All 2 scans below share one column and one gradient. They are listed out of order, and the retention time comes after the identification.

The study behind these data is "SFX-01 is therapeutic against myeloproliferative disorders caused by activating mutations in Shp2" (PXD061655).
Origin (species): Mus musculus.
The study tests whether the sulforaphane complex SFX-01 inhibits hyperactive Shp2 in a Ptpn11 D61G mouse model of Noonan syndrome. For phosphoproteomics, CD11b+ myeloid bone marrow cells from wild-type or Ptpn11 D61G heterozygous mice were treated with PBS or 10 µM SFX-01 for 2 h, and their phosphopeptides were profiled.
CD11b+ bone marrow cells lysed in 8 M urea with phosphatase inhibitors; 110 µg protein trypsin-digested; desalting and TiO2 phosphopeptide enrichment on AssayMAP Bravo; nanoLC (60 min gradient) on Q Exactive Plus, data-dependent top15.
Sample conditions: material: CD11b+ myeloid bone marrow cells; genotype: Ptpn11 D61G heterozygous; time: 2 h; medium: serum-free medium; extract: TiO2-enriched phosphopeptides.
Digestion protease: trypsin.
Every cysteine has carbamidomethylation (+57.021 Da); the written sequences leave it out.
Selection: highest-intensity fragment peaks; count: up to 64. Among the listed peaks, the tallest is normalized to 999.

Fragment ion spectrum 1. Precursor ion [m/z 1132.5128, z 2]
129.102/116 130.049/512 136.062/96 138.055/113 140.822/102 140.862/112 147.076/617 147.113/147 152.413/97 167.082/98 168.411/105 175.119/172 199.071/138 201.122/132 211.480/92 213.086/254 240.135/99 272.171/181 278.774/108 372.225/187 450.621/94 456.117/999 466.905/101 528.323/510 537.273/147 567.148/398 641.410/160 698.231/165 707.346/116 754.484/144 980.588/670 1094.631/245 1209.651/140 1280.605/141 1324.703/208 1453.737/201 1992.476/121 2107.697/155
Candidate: [+42.0106]-AEPDY[+79.9663]IEDDNPELIRPQK
ID confidence: firm
Ion assignments:
456.117 → internal PDY[+79.9663]
980.588 → y8
528.323 → y4
1094.631 → y9
1324.703 → y11
1453.737 → y12
372.225 → y3
641.410 → y5
147.113 → y1
754.484 → y6
1209.651 → y10
129.102 → y1-H2O
Elution time: 54.5 minutes

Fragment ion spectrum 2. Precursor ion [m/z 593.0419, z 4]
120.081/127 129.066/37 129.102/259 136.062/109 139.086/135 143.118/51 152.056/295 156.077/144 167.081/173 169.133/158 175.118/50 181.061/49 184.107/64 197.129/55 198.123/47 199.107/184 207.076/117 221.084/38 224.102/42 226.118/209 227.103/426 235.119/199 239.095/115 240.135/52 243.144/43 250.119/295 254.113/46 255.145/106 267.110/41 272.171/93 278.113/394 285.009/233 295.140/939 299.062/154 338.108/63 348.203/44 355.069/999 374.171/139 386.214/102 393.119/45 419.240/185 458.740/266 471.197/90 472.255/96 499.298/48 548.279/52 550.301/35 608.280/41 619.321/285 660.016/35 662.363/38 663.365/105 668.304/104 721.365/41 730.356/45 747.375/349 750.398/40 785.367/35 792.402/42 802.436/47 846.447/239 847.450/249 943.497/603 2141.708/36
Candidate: S[+79.9663]PQPEFPHLANKPVQAEFPR
ID confidence: firm
Ion assignments:
295.140 → b3-H3PO4
943.497 → y8
747.375 → y6
619.321 → y5
847.450 → y7 isotope
846.447 → y7
419.240 → y3
167.081 → b2-H3PO4
374.171 → internal PEF
120.081 → immonium F
255.145 → y2-NH3
668.304 → b6-H3PO4
472.255 → y8++
272.171 → y2
548.279 → y4
175.118 → y1
802.436 → y14++
730.356 → y6-NH3
393.119 → b3
348.203 → internal PHL
721.365 → internal PEFPHL
608.280 → internal PEFPH
Elution time: 49.2 minutes